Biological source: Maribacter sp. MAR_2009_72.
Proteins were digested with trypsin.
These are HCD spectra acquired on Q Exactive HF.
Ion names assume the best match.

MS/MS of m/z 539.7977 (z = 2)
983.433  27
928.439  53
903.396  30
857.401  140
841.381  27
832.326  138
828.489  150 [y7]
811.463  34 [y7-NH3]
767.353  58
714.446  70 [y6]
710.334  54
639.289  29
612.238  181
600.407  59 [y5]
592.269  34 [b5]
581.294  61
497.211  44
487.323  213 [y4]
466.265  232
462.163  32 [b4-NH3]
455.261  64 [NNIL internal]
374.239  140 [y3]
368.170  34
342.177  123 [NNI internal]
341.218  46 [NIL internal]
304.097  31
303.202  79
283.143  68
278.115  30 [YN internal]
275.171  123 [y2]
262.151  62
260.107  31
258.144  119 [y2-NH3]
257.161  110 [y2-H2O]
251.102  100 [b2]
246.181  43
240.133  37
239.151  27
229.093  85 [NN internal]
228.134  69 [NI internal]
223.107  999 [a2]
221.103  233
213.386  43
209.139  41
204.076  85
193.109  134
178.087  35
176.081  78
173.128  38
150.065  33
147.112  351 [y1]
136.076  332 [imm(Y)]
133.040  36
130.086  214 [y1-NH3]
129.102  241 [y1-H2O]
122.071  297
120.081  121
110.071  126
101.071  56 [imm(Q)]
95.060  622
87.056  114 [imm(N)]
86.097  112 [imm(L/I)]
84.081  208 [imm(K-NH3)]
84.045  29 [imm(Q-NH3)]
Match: SYNNILVQK
Probability correct: 99%
Mods: none
Elemental formula: C48H79N13O15
Mass error: -0.9 ppm
Share of listed intensity explained: 56%
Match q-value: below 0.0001
Neutral mass: 1077.581 Da
Residues the ladder does not order: S1-Y2